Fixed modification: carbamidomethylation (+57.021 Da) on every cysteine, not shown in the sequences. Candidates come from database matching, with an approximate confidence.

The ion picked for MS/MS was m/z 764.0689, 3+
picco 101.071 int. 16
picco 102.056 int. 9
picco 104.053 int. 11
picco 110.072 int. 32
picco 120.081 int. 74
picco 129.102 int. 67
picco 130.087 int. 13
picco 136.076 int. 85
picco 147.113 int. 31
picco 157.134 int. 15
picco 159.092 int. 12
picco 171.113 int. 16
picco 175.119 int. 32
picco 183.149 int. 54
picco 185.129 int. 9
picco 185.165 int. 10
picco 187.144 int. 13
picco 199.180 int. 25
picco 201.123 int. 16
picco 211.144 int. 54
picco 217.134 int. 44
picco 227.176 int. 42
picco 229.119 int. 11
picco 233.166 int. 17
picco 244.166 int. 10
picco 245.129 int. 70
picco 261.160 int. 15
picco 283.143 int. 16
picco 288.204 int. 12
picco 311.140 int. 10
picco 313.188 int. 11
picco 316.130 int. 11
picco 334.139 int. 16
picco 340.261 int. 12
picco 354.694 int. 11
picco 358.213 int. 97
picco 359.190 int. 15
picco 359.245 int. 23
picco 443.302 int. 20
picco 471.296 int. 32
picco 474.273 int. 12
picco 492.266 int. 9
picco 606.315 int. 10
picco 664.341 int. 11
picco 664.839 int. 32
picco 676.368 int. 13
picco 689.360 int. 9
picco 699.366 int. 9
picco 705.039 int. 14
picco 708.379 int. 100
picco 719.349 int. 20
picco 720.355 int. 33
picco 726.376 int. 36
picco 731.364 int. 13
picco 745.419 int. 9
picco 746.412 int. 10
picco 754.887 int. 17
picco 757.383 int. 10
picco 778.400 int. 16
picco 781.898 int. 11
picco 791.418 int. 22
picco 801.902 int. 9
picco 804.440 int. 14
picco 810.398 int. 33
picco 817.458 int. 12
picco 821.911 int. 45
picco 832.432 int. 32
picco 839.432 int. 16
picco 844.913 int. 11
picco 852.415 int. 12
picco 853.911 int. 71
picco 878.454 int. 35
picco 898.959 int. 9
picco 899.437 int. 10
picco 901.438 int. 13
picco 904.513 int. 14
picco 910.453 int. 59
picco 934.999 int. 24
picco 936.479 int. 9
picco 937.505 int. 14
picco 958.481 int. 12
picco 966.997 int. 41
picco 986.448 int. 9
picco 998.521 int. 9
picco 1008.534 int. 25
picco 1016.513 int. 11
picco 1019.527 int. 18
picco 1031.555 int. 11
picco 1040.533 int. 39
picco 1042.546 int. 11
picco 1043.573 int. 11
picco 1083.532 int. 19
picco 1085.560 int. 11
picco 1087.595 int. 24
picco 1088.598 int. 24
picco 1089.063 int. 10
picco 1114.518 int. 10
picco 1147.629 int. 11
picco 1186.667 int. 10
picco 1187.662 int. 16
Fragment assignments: 175.119 -> y1 +R, 359.245 -> y3 +LA, 474.273 -> y4 +D, 708.379 -> y6 +PH, 354.694 -> y6^2+, 1083.532 -> y9 +DLM[Oxidation], 606.315 -> y10^2+ +K, 731.364 -> y12^2+ +SY, 781.898 -> y13^2+ +T, 810.398 -> y14^2+ +G, 853.911 -> y15^2+ +S, 910.453 -> y16^2+ +L, 966.997 -> y17^2+ +L, 1040.533 -> y18^2+ +F, 1089.063 -> y19^2+ +P, 726.376 -> y19^3+, 211.144 -> b2 +IP, 358.213 -> b3 +F, 471.296 -> b4 +L, 791.418 -> y7-CH4SO, 1019.527 -> y9-CH4SO, 1147.629 -> y10-CH4SO, 699.366 -> y12-CH4SO^2+, 778.400 -> y14-CH4SO^2+, 821.911 -> y15-CH4SO^2+, 844.913 -> y15-H2O^2+, 878.454 -> y16-CH4SO^2+, 901.438 -> y16-H2O^2+, 934.999 -> y17-CH4SO^2+, 958.481 -> y17-NH3^2+, 1008.534 -> y18-CH4SO^2+, 183.149 -> a2, 443.302 -> a4, 157.134 -> int(LA-CO), 185.129 -> int(LA), 199.180 -> int(LL-CO), 201.123 -> int(LS), 217.134 -> int(PF-CO), 227.176 -> int(LL), 229.119 -> int(DL), 233.166 -> int(FL-CO), 245.129 -> int(PF), 261.160 -> int(FL), 359.190 -> int(LSGT), 104.053 -> imm. M, 110.072 -> imm. H, 120.081 -> imm. F, 136.076 -> imm. Y
Candidate peptides:
1. IPFLLSGTSYKDLM[Oxidation]PHDLAR (0.99)
Modifications: oxidation on M14 | Elemental formula: C104H164N26O30S | Theoretical neutral mass: 2289.1827 Da | Share of listed intensity explained: 66% | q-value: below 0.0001 | Taxon: Mus musculus

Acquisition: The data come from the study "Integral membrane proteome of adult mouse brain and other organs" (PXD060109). The analysed material came from Mus musculus. Digestion protease: trypsin.